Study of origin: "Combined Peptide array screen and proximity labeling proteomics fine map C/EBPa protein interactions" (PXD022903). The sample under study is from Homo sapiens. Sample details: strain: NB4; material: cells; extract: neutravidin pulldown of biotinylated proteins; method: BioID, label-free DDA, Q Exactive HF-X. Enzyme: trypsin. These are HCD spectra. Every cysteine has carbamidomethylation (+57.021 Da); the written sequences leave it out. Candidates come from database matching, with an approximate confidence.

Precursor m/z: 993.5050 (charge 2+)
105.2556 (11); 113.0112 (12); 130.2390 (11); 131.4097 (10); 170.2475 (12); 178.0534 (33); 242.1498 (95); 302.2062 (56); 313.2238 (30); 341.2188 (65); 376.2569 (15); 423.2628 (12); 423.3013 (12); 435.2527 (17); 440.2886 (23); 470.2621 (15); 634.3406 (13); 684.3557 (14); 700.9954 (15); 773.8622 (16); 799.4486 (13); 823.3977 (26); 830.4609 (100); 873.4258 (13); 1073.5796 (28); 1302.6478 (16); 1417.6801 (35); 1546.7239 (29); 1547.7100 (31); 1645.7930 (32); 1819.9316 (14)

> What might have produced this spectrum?
GALVVEDNDSGVPVEETKK
Estimated probability: 99%

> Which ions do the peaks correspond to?
- y3 +TKK, 376.26
- y5 +EE, 634.34
- y7 +PV, 830.46
- y10 +SGV, 1073.58
- y12 +ND, 1302.65
- y13 +D, 1417.68
- y14 +E, 1546.72
- y14^2, 773.86
- y15 +V, 1645.79
- y15^2, 823.40
- b3 +GAL, 242.15
- b4 +V, 341.22
- b5 +V, 440.29
- b7 +ED, 684.36
- a4, 313.22

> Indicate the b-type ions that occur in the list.
b3, b4, b5 and b7.

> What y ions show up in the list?
y3, y5, y7, y10, y12, y13, y14 and y15.

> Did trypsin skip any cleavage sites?
1; cleavage was missed after K18.